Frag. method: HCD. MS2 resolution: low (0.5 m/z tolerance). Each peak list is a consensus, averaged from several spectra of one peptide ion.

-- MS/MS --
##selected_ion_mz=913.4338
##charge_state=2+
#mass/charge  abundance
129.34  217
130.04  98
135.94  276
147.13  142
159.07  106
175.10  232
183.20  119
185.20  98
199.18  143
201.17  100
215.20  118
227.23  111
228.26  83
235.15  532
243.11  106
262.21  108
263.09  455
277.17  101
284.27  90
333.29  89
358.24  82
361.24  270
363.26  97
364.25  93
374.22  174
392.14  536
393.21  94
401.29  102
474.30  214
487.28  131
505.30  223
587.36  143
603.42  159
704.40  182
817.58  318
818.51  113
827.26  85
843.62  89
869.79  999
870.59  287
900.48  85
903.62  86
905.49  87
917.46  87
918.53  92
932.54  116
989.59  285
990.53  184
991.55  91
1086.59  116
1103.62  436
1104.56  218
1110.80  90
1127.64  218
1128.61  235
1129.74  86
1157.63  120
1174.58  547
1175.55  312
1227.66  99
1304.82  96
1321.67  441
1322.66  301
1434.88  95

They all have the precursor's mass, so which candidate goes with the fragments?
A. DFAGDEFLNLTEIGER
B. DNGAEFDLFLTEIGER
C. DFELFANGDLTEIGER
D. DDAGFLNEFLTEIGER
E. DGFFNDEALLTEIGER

Candidate C: DFELFANGDLTEIGER. Matched b and y ion counts: 7 for A, 8 for B, 16 for C, 6 for D and 7 for E.

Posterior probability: 99%
What each peak is: y(11)+ at 1174.58; b(3)+ at 392.14; a(2)+ at 235.15; b(2)+ at 263.09; y(12)+ at 1321.67; y(10)+ at 1103.62; y(7)+ at 817.58; y(11)+ M+1 at 1175.55; y(12)+ M+1 at 1322.66; y(9)+ at 989.59; y(3)+ at 361.24; y(1)+ at 175.10; b(4)+ at 505.30; y(4)+ at 474.30; y(9)+ M+1 at 990.53; y(6)+ at 704.40; b(3)-H2O+ at 374.22; y(5)+ at 603.42; b(4)-H2O+ at 487.28; y(10)-NH3+ at 1086.59; y(8)+ at 932.54; y(7)+ M+1 at 818.51; y(13)+ at 1434.88; b(3)+ M+1 at 393.21